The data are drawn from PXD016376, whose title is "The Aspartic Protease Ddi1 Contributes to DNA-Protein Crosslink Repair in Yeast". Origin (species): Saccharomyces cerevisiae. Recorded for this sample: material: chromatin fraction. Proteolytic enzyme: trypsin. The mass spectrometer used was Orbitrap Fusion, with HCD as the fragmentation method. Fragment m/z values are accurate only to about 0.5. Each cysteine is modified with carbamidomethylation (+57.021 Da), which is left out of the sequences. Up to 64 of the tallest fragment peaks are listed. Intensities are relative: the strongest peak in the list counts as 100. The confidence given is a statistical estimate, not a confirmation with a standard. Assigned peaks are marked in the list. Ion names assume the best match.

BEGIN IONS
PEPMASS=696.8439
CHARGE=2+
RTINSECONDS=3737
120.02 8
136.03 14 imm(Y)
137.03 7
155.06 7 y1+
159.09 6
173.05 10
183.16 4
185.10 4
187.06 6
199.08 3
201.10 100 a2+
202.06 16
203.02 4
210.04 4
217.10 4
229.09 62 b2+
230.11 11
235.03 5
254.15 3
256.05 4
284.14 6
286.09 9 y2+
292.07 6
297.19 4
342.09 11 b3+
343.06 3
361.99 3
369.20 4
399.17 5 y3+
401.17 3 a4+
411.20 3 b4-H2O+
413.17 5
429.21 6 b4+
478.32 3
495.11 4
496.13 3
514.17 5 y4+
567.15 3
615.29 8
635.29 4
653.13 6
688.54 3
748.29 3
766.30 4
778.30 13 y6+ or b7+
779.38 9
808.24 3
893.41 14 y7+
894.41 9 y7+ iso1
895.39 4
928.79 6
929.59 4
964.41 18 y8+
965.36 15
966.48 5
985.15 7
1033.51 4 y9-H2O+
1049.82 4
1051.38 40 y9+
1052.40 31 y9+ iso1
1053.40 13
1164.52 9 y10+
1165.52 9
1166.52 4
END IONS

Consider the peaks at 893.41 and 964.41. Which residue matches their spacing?
That is a gap of 71.00, so it matches alanine (A) (residue mass 71.04).

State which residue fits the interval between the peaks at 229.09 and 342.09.
Measured gap 113.00 versus residue mass 113.08: a match to leucine or isoleucine (L/I).

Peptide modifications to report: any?
Yes. The peptide carries the following: a heavy SILAC label on K12.

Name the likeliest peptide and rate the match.
  DILSADYTDIMK(+8), 99%

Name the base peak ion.
m/z 201.10 = a2+; the first 2 residues (DI), charge 1+, minus CO.

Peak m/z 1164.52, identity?
m/z 1164.52 is due to y10+, that is, the last 10 residues (LSADYTDIMK), charge 1+.

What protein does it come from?
Transposon Ty1-NL1 Gag polyprotein (TY1A-NL1, Q12391), residues 239 to 250; it is shared, with other genes numbering 1.